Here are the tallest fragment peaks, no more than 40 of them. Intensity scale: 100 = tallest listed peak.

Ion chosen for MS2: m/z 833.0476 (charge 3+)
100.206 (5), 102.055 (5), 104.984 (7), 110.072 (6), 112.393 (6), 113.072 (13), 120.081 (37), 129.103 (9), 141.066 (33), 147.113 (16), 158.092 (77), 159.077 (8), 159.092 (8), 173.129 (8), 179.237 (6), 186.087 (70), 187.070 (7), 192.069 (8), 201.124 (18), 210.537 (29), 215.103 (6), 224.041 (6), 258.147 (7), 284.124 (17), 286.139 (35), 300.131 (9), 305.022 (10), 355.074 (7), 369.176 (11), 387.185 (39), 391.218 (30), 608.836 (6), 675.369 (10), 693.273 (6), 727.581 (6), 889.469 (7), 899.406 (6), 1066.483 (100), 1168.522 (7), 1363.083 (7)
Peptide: NANFTGEHFADQEFDVNAVTE[+14.0157]K (less likely, 35%); or another sequence or form (more likely than not, 65%)
Fragment matches:
| m/z | ion |
|---|---|
| 158.092 | a(2) |
| 186.087 | b(2) |
| 120.081 | imm(F) |
| 391.218 | y(3) |
| 147.113 | y(1) |
| 675.369 | y(6) |
| 129.103 | y(1)-H2O |
| 300.131 | b(3) |
| 889.469 | y(8) |
| 110.072 | imm(H) |
| 102.055 | imm(E) |

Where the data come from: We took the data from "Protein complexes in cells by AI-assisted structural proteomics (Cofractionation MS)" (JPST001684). Organism(s): Bacillus subtilis subsp. subtilis str. 168. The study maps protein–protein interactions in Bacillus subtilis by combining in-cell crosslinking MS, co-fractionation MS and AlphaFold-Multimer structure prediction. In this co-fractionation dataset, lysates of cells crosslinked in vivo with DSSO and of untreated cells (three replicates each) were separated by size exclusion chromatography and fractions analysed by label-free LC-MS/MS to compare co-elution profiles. The sample: strain: 168. Enzymatic digestion was performed using trypsin. MS used: Q Exactive.